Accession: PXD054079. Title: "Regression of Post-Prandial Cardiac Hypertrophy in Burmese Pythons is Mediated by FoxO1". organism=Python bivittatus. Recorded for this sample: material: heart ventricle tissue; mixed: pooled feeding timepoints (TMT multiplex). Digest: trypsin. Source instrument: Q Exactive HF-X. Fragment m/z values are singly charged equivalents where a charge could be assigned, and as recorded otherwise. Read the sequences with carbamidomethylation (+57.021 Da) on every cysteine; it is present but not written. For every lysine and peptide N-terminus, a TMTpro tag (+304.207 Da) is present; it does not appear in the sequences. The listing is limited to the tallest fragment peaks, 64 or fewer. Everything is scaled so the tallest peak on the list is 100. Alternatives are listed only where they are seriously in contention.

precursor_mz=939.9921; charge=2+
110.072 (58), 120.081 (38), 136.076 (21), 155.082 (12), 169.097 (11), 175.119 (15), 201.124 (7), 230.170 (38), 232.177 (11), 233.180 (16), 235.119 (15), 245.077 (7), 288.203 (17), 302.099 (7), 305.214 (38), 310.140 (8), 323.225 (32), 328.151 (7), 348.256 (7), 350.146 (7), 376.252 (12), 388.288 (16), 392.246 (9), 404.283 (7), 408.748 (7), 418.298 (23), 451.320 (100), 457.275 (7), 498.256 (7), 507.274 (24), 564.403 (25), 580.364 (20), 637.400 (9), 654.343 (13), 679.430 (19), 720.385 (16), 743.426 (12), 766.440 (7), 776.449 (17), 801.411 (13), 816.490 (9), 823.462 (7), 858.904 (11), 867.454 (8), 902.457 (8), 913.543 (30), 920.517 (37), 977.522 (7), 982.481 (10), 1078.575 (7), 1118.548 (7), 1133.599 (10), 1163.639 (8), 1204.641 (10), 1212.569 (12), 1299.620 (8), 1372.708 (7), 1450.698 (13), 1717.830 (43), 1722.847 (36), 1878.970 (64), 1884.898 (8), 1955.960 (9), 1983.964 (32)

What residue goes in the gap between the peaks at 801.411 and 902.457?
Subtraction gives 101.046, which matches the residue mass of threonine (T) (101.048).

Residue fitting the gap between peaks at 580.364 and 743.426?
Here the gap is 163.062, a match for tyrosine (Y) with its residue mass of 163.063.

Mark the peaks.
m/z 120.081: Imm-F
m/z 136.076: Imm-Y
m/z 305.214: whole tag
m/z 392.246: b1
m/z 451.320: y1
m/z 507.274: b2
m/z 580.364: y2
m/z 654.343: b3
m/z 743.426: y3
m/z 801.411: b4
m/z 902.457: b5
m/z 977.522: y5
m/z 1078.575: y6
m/z 1118.548: b7-H2O
m/z 1299.620: b8
m/z 1372.708: y8
m/z 1878.970: parent

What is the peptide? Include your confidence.
SDFFTSFYEK - 99%

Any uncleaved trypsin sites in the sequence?
No.

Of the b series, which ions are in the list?
b1, b2, b3, b4, b5 and b8.

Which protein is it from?
Poly(A) polymerase (LOC103067469, A0A9F2R0Z7), residues 127 to 136.